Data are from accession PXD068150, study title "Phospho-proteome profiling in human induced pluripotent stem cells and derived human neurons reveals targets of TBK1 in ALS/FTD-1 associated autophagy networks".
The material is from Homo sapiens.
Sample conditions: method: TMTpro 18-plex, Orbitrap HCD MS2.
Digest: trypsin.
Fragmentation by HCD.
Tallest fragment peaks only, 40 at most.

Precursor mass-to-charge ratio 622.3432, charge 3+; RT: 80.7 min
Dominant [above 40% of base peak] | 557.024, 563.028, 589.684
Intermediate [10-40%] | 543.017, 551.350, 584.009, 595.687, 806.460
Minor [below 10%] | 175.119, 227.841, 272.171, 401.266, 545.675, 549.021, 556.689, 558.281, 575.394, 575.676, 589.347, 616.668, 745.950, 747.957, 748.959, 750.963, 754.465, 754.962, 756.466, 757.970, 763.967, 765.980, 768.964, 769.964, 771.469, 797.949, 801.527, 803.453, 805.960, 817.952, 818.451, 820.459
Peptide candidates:
#1 [TMTpro]-RRS[Phospho]LS[Phospho]PK[TMTpro]PR, probability 0.90
Mods: a TMTpro tag on the N-terminus, phosphorylation on S3, phosphorylation on S5 and a TMTpro tag on K7 | Precursor error: -0.9 ppm | Bonds covered: 3 of 8 | From protein: Serine/threonine-protein kinase PRP4 homolog (PRP4K, Q13523) | Species: Homo sapiens | Measured neutral mass: 1864.008 Da
Matched peaks:
ion	m/z
y1	175.119
y2	272.171
y4	801.527
y4^2+	401.266
p-H3PO4^3+	589.684
p-NH3^3+	616.668